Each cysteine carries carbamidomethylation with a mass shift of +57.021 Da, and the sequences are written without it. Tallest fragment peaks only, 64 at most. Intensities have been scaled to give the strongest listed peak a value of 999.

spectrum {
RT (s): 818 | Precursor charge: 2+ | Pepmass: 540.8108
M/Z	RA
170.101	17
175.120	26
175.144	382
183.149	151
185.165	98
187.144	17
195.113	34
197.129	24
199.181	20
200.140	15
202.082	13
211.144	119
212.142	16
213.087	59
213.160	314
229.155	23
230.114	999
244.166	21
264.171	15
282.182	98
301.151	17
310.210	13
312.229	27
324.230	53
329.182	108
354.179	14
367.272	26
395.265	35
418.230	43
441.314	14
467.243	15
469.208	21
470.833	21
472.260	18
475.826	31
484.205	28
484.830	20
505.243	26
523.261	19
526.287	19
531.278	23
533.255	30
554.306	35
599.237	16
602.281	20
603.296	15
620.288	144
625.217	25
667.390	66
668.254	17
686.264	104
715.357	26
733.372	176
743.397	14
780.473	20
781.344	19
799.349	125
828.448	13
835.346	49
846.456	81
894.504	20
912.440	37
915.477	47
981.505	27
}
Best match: VSNILLHER (confidence 0.90)
Modified residues: none
Share of listed intensity explained: 4%
Cleavages seen: 4 of 8
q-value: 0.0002
Source protein: Polyserase-2-like (LOC123393969, A0A8U0SJC7)
Protein positions: 332-340
Measured neutral mass: 1079.607 Da
Order not fixed by the main ion series: V1-N3, L6-E8
Fragment matches: 175.120 = y1, 301.151 = b3, 554.306 = y4, 667.390 = y5, 780.473 = y6

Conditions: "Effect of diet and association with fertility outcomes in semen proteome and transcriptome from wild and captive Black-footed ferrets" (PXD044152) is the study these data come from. Biological source: Mustela nigripes. Conditions of this sample: material: semen (pooled by diet group); method: C18 nanoLC 60 min, Orbitrap Exploris 480, data-dependent acquisition. Proteins were proteolysed with trypsin.